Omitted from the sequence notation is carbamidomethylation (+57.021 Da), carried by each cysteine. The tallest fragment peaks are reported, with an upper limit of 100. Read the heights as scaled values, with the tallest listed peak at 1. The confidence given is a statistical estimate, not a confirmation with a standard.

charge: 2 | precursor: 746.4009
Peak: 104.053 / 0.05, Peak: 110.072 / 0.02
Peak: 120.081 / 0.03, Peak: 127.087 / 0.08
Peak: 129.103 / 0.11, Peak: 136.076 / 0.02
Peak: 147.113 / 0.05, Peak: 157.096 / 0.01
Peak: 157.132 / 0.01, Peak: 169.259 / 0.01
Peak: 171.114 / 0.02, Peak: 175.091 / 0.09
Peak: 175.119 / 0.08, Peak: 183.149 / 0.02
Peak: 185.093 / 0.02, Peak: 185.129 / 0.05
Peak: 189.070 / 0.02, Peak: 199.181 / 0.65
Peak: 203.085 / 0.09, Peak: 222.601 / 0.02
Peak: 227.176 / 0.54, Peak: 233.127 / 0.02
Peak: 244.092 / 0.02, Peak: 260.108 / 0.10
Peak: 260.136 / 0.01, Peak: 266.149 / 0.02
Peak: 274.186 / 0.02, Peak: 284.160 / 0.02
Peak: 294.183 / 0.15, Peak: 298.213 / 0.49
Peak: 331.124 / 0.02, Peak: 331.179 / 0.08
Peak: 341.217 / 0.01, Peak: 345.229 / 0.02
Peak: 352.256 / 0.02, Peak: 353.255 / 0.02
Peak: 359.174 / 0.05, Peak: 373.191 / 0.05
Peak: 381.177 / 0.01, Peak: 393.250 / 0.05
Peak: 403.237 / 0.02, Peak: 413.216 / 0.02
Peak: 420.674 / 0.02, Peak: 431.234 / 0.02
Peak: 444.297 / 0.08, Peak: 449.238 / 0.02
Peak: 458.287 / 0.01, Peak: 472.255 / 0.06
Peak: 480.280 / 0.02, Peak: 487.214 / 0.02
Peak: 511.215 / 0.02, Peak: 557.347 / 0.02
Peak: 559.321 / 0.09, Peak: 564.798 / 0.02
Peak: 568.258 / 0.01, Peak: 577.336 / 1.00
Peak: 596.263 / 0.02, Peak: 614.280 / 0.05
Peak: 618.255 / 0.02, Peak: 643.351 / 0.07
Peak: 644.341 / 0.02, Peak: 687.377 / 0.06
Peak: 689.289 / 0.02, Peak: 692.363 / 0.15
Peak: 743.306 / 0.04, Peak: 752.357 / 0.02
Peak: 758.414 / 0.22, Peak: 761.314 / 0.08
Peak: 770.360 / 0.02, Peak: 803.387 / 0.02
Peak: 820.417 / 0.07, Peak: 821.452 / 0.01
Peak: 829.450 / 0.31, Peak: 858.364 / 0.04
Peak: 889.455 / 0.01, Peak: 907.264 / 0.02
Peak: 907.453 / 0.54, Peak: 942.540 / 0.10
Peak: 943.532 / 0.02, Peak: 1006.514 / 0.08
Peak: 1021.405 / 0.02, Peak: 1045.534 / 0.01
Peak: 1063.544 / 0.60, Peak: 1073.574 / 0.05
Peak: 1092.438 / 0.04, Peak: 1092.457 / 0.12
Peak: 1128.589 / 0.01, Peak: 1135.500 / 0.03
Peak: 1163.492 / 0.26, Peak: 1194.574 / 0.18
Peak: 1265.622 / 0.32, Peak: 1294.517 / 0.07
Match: LIAMGVSQDPSVFK (high)
Formula: C67H110N16O20S
Calculated monoisotopic mass: 1490.7803 Da
Precursor mass error: +4.7 ppm
Share of listed intensity explained: 69%
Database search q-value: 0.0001
Neutral mass: 1490.787 Da
Residues whose order the peaks leave open: none
Fragment matches:
ion	m/z
immonium M	104.053
immonium F	120.081
y1-H2O	129.103
y1	147.113
internal GV	157.096
internal IA-CO	157.132
internal AM-CO	175.091
internal PS	185.093
internal IA	185.129
internal MG	189.070
a2	199.181
internal AM	203.085
b2	227.176
internal QD	244.092
internal AMG	260.108
internal PSV-H2O	266.149
internal PSV	284.160
y2	294.183
b3	298.213
internal SQD	331.124
internal AMGV	359.174
internal IAMG	373.191
y3	393.250
y4	480.280
y5-H2O	559.321
y5	577.336
y6	692.363
y7-NH3	803.387
y7	820.417
y8	907.453
y9	1006.514
y10-H2O	1045.534
y10	1063.544
y11	1194.574
y12	1265.622

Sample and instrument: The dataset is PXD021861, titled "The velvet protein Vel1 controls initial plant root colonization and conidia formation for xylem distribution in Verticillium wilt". Sample species: Verticillium dahliae JR2. Recorded for this sample: strain: JR2; material: mycelium; medium: potato dextrose medium; time: 72 h growth; extract: GFP-Trap affinity pull-down. Digestion of the proteins employed trypsin. Measured on Q Exactive HF. Fragment peaks have been charge-reduced to 1+ wherever their charge could be determined.